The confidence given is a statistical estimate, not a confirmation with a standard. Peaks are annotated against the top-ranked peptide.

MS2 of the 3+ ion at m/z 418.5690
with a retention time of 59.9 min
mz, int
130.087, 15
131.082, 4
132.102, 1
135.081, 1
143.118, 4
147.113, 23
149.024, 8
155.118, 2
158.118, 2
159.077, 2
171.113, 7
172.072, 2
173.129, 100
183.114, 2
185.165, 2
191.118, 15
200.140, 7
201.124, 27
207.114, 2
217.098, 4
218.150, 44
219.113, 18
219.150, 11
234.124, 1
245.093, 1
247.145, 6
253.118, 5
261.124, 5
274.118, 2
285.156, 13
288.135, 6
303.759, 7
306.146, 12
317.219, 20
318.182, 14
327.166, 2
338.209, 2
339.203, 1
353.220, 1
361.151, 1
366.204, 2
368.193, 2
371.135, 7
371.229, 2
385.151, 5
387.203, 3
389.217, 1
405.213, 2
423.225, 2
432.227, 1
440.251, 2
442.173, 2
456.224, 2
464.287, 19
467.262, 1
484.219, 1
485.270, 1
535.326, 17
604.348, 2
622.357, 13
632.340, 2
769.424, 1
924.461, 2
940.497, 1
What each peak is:
- 147.113: y1
- 218.150: y2
- 317.219: y3
- 464.287: y4
- 535.326: y5
- 622.357: y6
- 769.424: y7
- 940.497: y9
- 201.124: b2
- 371.229: b4
- 485.270: b5
- 632.340: b6
- 130.087: y1-NH3
- 200.140: y2-H2O
- 604.348: y6-H2O
- 183.114: b2-H2O
- 353.220: b4-H2O
- 467.262: b5-H2O
- 173.129: a2
- 131.082: internal-SA-CO
- 143.118: internal-LG-CO
- 159.077: internal-SA
- 171.113: internal-LG
- 172.072: internal-GN
- 191.118: internal-AF-CO
- 219.113: internal-AF
- 219.150: internal-FV-CO
- 247.145: internal-FV
- 285.156: internal-LGN
- 288.135: internal-FSA-H2O
- 306.146: internal-FSA
- 318.182: internal-AFV
- 389.217: internal-AFVA
- 405.213: internal-SAFV
- 432.227: internal-LGNF
Leading candidate: TVLGNFSAFVAK
Match probability: 99%
Precursor mass error: +2.9 ppm
Explained intensity: 84%
Bond coverage: 10 of 11
Source protein: Albumin (ALB, P35747)
Organism: Equus caballus
Observed mass: 1252.685 Da

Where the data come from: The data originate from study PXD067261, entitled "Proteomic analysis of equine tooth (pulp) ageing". The sample is from Equus caballus. Conditions of this sample: material: dental pulp of cheek tooth; extract: guanidine hydrochloride extract. The protein sample was treated with trypsin for digestion. Which instrument? Q Exactive HF.